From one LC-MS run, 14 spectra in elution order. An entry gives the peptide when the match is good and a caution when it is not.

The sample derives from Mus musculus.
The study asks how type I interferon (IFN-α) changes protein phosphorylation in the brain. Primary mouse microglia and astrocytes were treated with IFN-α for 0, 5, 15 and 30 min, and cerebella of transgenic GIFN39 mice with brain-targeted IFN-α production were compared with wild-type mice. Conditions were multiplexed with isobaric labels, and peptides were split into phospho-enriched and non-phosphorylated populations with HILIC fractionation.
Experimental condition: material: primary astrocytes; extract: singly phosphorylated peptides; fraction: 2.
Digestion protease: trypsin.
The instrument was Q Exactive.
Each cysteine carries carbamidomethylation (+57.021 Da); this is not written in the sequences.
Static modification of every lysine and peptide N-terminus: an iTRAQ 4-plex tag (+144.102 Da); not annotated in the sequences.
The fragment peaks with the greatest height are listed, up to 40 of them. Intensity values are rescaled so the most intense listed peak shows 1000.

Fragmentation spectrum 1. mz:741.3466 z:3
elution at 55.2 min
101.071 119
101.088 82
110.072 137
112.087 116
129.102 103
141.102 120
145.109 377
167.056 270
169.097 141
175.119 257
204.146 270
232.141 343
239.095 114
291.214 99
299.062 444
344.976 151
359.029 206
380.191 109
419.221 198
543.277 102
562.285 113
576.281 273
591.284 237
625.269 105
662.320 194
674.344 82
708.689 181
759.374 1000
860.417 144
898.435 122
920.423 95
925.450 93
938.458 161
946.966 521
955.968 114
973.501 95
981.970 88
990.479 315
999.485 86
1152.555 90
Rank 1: SPPREGS(ph)QGELTPANSQSR (confidence 0.98)
Modified residues: phosphorylation on S7
Elemental formula: C84[13C]3H145N29[15N]O36P
Intensity explained: 63%
Bond coverage: 7 of 18
Protein match: COP9 signalosome complex subunit 1 (Gps1, Q99LD4)
Assigned peaks: y7 (759.37), y18-98^2 (946.97), tag ion (145.11), b1 (232.14), b10-98^2 (576.28), a1 (204.15), y1 (175.12), y5 (591.28), b7-98^2 (419.22), y6 (662.32), p-98^3 (708.69), y8 (860.42), internal PA (169.10), y17-98^2 (898.44), internal PA-28 (141.10), imm. Q (101.07), imm. R-17 (112.09), y7^2 (380.19), b10^2 (625.27), y9 (973.50)

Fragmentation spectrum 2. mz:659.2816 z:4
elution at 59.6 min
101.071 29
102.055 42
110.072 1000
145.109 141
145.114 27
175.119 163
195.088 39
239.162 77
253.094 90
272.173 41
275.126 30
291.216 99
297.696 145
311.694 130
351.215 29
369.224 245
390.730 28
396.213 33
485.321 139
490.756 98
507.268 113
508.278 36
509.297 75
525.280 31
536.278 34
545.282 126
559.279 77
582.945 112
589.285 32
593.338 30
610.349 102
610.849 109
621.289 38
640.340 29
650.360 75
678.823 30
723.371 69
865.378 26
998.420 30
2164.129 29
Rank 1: LLGGHGEDGHFHHDDQDSS(ph)PPR (confidence 0.75); else LLGGHGEDGHFHHDDQDS(ph)SPPR (confidence 0.15)
Protein match: BUD13 homolog (Bud13, Q8R149)
Assigned peaks, taking the likeliest candidate: imm. H (110.07), y3 (369.22), y1 (175.12), tag ion (145.11), b4 (485.32), b5^2 (311.69), b9^2 (490.76), internal HD (253.09), b10^2 (559.28), imm. E (102.06), y2 (272.17), internal GH (195.09), y5-98 (525.28), internal HH (275.13), y9-98 (998.42), y3-18 (351.22), imm. Q (101.07)

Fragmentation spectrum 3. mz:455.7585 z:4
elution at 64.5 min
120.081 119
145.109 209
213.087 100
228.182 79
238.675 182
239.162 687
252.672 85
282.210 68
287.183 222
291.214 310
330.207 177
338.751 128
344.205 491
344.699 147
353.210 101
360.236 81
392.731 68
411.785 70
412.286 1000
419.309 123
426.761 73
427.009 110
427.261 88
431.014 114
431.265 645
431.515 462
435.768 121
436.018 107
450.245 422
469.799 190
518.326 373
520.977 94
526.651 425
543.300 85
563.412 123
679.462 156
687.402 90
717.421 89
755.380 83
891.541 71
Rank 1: SKS(ph)NPDFLKK (confidence 0.75); else S(ph)KSNPDFLKK (confidence 0.20)
Protein match: Myosin phosphatase Rho-interacting protein (Mprip, P97434)
Assigned peaks, taking the likeliest candidate: y4^2 (412.29), p-98^4 (431.27), b4-98^2 (344.21), p-98^4 isotope (431.52), b6-98^2 (450.25), y6^2 (518.33), y1 (291.21), b3-98^2 (287.18), tag ion (145.11), y5^2 (469.80), y3^2 (338.75), y2 (563.41), imm. F (120.08), internal PD (213.09), b4-98 (687.40), b2^2 (252.67), b5-98^2 (392.73), y2^2 (282.21)

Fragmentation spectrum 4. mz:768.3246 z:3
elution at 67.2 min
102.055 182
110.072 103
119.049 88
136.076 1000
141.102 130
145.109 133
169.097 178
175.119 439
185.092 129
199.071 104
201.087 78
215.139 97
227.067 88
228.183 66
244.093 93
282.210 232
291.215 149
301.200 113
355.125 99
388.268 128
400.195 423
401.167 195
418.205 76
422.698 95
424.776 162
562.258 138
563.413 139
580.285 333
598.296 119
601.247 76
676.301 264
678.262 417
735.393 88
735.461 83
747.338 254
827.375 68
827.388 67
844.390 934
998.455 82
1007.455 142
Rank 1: DAS(ph)PTPSTDAEYPANGSGADR (confidence 0.99)
Modified residues: phosphorylation on S3
Elemental formula: C88[13C]3H140N26[15N]O41P
Intensity explained: 72%
Bond coverage: 7 of 20
Protein match: Cytoplasmic protein NCK2 (Nck2, O55033)
Assigned peaks: imm. Y (136.08), y9 (844.39), y1 (175.12), b3-98 (400.20), b5-18 (678.26), y7 (676.30), y8 (747.34), internal PSTD (401.17), imm. E (102.06), internal PA (169.10), y10 (1007.46), y6 (562.26), tag ion (145.11), internal PA-28 (141.10), internal PS (185.09), b5-98 (598.30), y9^2 (422.70), internal GAD (244.09), b9-98 (998.46), internal AE (201.09), y4 (418.21), internal PSTDAE (601.25)

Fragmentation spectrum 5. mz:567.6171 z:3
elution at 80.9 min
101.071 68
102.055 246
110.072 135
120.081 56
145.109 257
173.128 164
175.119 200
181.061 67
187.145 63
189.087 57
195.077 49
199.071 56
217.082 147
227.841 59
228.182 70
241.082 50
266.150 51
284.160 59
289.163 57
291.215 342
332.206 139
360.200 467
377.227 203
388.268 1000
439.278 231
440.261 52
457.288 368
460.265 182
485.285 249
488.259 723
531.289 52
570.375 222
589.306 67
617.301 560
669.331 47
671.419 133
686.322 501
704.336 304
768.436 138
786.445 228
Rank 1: GSAQESLDTIS(ph)PK (confidence 0.99)
Modified residues: phosphorylation on S11
Elemental formula: C63[13C]6H118N17[15N]2O28P
Intensity explained: 75%
Bond coverage: 7 of 12
Protein match: Microtubule-associated protein 2 (Map2, P20357)
Assigned peaks: y2 (388.27), b4 (488.26), b5 (617.30), b6-18 (686.32), b3 (360.20), y3-98 (457.29), y1 (291.22), b6 (704.34), tag ion (145.11), imm. E (102.06), y6-98 (786.45), y4-98 (570.38), a4 (460.27), internal ES (217.08), a3 (332.21), y5-98 (671.42), imm. Q (101.07), a5 (589.31), internal ES-28 (189.09), b2 (289.16), internal ES-18 (199.07)

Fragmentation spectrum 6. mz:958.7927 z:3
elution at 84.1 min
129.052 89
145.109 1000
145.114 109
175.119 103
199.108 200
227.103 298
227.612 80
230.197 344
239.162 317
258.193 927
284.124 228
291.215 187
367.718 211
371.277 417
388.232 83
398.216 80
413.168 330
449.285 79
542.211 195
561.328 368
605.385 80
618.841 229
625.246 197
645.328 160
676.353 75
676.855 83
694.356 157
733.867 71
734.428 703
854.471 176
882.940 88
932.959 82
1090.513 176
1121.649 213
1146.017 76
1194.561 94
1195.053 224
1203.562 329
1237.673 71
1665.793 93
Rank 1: LLPEGEET(ph)VESDDDKDERASK (confidence 0.55); else LLPEGEETVES(ph)DDDKDERASK (confidence 0.45)
Protein match: UPF0690 protein C1orf52 homolog (Q9CWU4)
Assigned peaks, taking the likeliest candidate: tag ion (145.11), b1 (258.19), y5 (734.43), b2 (371.28), y7^2 (561.33), a1 (230.20), internal PEGE (413.17), y19-98^2 (1203.56), internal PE (227.10), y8^2 (618.84), internal PEG (284.12), y7 (1121.65), y5^2 (367.72), internal PE-28 (199.11), internal PEGEE (542.21), y1 (291.22), y17-98^2 (1090.51), y12-17 (1665.79), internal DK (388.23), y9^2 isotope (676.86), y14-98^2 (932.96), y4 (605.39), y3 (449.29), y9^2 (676.35), y10^2 (733.87)

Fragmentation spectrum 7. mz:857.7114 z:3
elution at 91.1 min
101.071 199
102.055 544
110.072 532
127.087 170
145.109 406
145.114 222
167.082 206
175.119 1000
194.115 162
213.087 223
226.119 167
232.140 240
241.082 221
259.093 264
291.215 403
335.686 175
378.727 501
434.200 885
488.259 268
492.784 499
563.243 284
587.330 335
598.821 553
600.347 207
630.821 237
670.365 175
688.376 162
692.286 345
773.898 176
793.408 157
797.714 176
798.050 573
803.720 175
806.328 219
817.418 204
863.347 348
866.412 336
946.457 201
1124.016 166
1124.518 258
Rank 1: SSDEENGPPSS(ph)PDLDRIAASM(ox)R (confidence 0.70); else SSDEENGPPS(ph)SPDLDRIAASM(ox)R (confidence 0.20)
Protein match: Proline-rich AKT1 substrate 1 (Akt1s1, Q9D1F4)
Assigned peaks, taking the likeliest candidate: y1 (175.12), b3 (434.20), y11-64^2 (598.82), imm. E (102.06), tag ion (145.11), b7 (863.35), b5 (692.29), b4 (563.24), b1 (232.14), y11^2 (630.82), b6 (806.33), y6-64 (600.35)

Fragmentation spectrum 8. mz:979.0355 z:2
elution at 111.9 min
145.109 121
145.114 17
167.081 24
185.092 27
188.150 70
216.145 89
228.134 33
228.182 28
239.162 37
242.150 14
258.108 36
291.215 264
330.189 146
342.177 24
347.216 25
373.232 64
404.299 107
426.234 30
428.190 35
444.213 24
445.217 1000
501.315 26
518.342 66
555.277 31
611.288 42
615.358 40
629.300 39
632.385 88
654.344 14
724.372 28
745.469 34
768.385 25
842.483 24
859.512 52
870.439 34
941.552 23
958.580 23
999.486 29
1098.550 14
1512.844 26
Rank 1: ANDPSLQEVNLNNIK (confidence 0.99)
Modified residues: only the fixed ones
Elemental formula: C78[13C]6H141N23[15N]2O28
Intensity explained: 92%
Bond coverage: 12 of 14
Protein match: Tropomodulin-2 (Tmod2, Q9JKK7)
Assigned peaks: b3 (445.22), y1 (291.22), b2 (330.19), tag ion (145.11), y2 (404.30), b1 (216.15), y4 (632.39), a1 (188.15), y3 (518.34), y6 (859.51), b5-18 (611.29), y4-17 (615.36), b5 (629.30), internal QE (258.11), b3-17 (428.19), y5 (745.47), b7 (870.44), internal NL (228.13), internal PSLQE (555.28), internal PSLQ (426.23), b8 (999.49), b6-18 (724.37), internal PS (185.09), y3-17 (501.32), y12 (1512.84), y6-17 (842.48), internal PS-18 (167.08), internal NLN (342.18), y7-17 (941.55), y7 (958.58), internal PSLQEV (654.34), b9 (1098.55), internal LQ (242.15)

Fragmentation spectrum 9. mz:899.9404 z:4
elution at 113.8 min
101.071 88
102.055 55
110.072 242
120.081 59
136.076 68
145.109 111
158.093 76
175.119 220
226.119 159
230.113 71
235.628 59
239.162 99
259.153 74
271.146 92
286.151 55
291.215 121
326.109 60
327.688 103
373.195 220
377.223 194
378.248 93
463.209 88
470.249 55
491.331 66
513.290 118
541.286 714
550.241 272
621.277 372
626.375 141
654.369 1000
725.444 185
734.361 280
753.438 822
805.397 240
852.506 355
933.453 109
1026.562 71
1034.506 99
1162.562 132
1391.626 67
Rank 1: NNPAIVVIGNNGQINYDHQNDGATQALASCQR (confidence 0.99)
Modified residues: only the fixed ones
Elemental formula: C146[13C]3H238N49[15N]O52S
Intensity explained: 84%
Bond coverage: 17 of 31
Protein match: Protein ERGIC-53 (Lman1, Q9D0F3)
Assigned peaks: b5 (654.37), b6 (753.44), b4 (541.29), y5 (621.28), b7 (852.51), y6 (734.36), y4 (550.24), imm. H (110.07), y7 (805.40), y1 (175.12), b2 (373.20), a6 (725.44), a5 (626.38), y11 (1162.56), a4 (513.29), tag ion (145.11), y8 (933.45), y9 (1034.51), imm. Q (101.07), y3 (463.21), y1-17 (158.09), b1 (259.15), internal TQ (230.11), imm. Y (136.08), y13 (1391.63), b3 (470.25), y2-17 (286.15)

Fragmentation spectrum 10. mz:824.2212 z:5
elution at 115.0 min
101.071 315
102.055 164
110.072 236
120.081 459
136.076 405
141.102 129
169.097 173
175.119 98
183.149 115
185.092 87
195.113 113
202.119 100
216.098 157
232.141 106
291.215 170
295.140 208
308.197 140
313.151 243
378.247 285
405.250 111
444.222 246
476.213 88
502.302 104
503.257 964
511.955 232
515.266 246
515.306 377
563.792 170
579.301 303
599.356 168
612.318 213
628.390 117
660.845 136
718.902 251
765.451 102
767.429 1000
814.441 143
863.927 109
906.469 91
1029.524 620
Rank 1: RYDPAQAT(ph)PPPPPLPSQYSQPAPPLSSSSLHIHSK (confidence 0.90)
Modified residues: phosphorylation on T8
Elemental formula: C177[13C]6H283N48[15N]2O56P
Intensity explained: 74%
Bond coverage: 8 of 34
Protein match: Tight junction protein 1 (Tjp1, P39447)
Assigned peaks: y13^2 (767.43), b8-98 (1029.52), imm. Y (136.08), y3 (515.31), imm. Q (101.07), b3 (579.30), y2 (378.25), y12^2 (718.90), b8-98^2 (515.27), internal PSQ (313.15), imm. H (110.07), y13^3 (511.96), b10-98^2 (612.32), internal PSQ-18 (295.14), internal PA (169.10), y1 (291.22), b9-98^2 (563.79), internal PPPPPL (599.36), internal SQ (216.10), b14-98^2 (814.44), internal PPL (308.20), b11-98^2 (660.85), internal PA-28 (141.10), y4 (628.39), internal PP (195.11), internal PPPL (405.25), internal PPPPL (502.30), y5 (765.45), internal PSQY (476.21), internal PS (185.09)

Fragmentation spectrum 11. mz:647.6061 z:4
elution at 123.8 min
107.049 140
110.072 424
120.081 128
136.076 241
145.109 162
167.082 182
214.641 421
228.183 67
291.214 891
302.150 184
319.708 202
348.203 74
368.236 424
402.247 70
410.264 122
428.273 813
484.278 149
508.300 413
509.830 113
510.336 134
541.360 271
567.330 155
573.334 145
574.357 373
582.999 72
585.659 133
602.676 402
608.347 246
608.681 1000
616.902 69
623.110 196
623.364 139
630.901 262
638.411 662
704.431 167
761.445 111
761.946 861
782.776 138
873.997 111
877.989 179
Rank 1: SEKLKELFDYS(ph)PPLHK (confidence 0.99)
Modified residues: phosphorylation on S11
Elemental formula: C106[13C]12H188N25[15N]4O33P
Intensity explained: 71%
Bond coverage: 10 of 15
Protein match: Bcl-2-associated transcription factor 1 (Bclaf1, Q8K019)
Assigned peaks: y1 (291.21), b9^2 (761.95), y2 (428.27), y4 (638.41), y5^2 (368.24), imm. H (110.07), y2^2 (214.64), b9^3 (508.30), b6^2 (574.36), y3 (541.36), b7^2 (630.90), imm. Y (136.08), y4^2 (319.71), p-98^4 (623.11), b11-98^2 (877.99), b8^2 (704.43), tag ion (145.11), y7-98^2 (484.28), p-98^4 isotope (623.36), b5^2 isotope (510.34), imm. F (120.08), y2-18 (410.26), b5^2 (509.83), internal PLH (348.20), internal EK (402.25)

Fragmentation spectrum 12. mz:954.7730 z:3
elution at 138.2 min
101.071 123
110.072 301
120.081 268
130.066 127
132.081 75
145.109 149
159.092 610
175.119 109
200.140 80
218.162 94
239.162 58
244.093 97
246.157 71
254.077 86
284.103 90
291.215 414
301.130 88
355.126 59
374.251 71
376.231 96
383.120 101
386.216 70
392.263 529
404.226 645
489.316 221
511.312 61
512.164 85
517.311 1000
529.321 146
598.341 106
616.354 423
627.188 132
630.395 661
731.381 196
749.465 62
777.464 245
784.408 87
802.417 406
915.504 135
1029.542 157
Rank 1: TSALLFS(ph)SDEEDQWNIADSHTK (confidence 0.50); else TSALLFSS(ph)DEEDQWNIADSHTK (confidence 0.50)
Protein match: WASH complex subunit 2 (Washc2, Q6PGL7)
Assigned peaks, taking the likeliest candidate: b4 (517.31), b5 (630.40), b3 (404.23), imm. W (159.09), y2 (392.26), y4 (616.35), y1 (291.22), y6 (802.42), imm. H (110.07), imm. F (120.08), b6 (777.46), a4 (489.32), y5 (731.38), y8 (1029.54), tag ion (145.11), y3 (529.32), y7 (915.50), imm. Q (101.07), y4-18 (598.34), internal DQ (244.09), a3 (376.23), a1 (218.16), internal WN (301.13), y6-18 (784.41), b1 (246.16), y2-18 (374.25), b3-18 (386.22), a6 (749.47), y3-18 (511.31)

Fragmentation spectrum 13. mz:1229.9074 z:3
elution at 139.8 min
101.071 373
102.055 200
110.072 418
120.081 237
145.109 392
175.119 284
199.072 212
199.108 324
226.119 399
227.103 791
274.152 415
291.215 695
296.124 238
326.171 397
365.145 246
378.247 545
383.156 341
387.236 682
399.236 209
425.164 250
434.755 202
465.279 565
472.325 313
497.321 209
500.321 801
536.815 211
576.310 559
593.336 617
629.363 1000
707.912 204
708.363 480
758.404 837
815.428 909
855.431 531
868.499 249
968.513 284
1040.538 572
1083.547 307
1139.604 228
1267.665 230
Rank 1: ELLEEGPQVQPS(ph)SEPEVSSTQEDLFDQSSK (confidence 0.20); else ELLEEGPQVQPSS(ph)EPEVSSTQEDLFDQSSK (confidence 0.20); else ELLEEGPQVQPSSEPEVS(ph)STQEDLFDQSSK (confidence 0.20); else ELLEEGPQVQPSSEPEVSS(ph)TQEDLFDQSSK (confidence 0.20)
Assigned peaks, taking the likeliest candidate: b4 (629.36), b6 (815.43), b5 (758.40), b3 (500.32), internal EP (227.10), y1 (291.22), b2 (387.24), y4 (593.34), b8 (1040.54), y3 (465.28), y4-17 (576.31), y2 (378.25), y6 (855.43), y5 (708.36), b1 (274.15), internal PQ (226.12), internal PEV (326.17), tag ion (145.11), imm. Q (101.07), internal EP-28 (199.11), a3 (472.33), y8 (1083.55), y7 (968.51), imm. F (120.08), b10 (1267.67), b9 (1139.60), imm. E (102.06)

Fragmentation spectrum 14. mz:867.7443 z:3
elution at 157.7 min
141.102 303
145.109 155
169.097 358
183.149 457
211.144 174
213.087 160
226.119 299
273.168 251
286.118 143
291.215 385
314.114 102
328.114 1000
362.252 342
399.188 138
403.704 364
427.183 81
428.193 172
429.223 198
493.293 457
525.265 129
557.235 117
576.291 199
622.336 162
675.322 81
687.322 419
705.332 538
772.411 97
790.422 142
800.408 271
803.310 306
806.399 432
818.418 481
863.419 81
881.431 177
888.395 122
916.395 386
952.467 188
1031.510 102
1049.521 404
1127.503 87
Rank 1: QSS(ph)FEIPDDVPLPAGW(ox)EMAK (confidence 0.95)
Modified residues: phosphorylation on S3 and oxidation on W16
Elemental formula: C108[13C]6H174N25[15N]2O38PS
Intensity explained: 86%
Bond coverage: 10 of 19
Protein match: Transcriptional coactivator YAP1 (Yap1, P46938)
Assigned peaks: internal PDD (328.11), b5-98 (705.33), b6-98 (818.42), internal IP-28 (183.15), y3 (493.29), y5-18 (806.40), y8 (1049.52), b6 (916.40), y1 (291.22), y5-18^2 (403.70), internal PA (169.10), y2 (362.25), b5 (803.31), internal PA-28 (141.10), internal PAG (226.12), b1 (273.17), b4-98 (576.29), b3-98 (429.22), y7 (952.47), y6 (881.43), internal IP (211.14), internal PAGW(ox) (428.19), y4 (622.34), internal PD (213.09), tag ion (145.11), y8^2 (525.27), a6 (888.40), internal PAGW(ox)E (557.24), y8-18 (1031.51), internal PDDV (427.18), y6-18 (863.42)